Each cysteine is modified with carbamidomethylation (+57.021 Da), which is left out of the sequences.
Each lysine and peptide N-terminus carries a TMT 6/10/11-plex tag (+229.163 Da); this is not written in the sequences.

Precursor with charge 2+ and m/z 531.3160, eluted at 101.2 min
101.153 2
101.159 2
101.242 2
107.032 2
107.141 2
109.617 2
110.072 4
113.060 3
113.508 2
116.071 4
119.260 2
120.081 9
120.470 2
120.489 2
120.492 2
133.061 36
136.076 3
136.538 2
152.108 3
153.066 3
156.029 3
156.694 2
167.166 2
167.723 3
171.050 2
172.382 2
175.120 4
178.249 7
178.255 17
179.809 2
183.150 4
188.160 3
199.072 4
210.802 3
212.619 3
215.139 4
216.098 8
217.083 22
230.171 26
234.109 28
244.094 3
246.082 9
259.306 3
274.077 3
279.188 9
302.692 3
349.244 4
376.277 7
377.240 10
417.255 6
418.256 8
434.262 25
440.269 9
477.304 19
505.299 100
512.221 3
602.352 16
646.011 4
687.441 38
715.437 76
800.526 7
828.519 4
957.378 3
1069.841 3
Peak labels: 133.061 is y1 +N; 234.109 is y2 +T; 377.240 is b1 +F; 434.262 is b2 +G; 505.299 is b3 +A; 602.352 is b4 +P; 715.437 is b5 +L; 828.519 is b6 +I; 216.098 is y2-H2O; 217.083 is y2-NH3; 349.244 is a1; 477.304 is a3; 687.441 is a5; 800.526 is a6; 215.139 is internal IT; 120.081 is Imm-F; 230.171 is cleaved tag
Candidates:
  FGAPLITN (confident)
Modifications: only the fixed ones
Elemental formula: C47[13C]4H81N10[15N]O13
Calculated mass: 1060.6120 Da
Explained intensity: 71%
From protein: Chaperonin GroEL (groEL, B8FNT7)
Location: 43-50
Measured neutral mass: 1060.617 Da
Peptide ends: one end was not made by the enzyme

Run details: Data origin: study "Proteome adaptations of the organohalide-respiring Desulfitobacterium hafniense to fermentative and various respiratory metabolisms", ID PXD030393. The sample under study is from Desulfitobacterium hafniense DCB-2. Conditions of this sample: strain: DCB-2; material: cells; extract: OFF-Gel peptide fraction; fraction: 04. For digestion, trypsin was used. MS/MS on Orbitrap Fusion Lumos, fragmentation by HCD.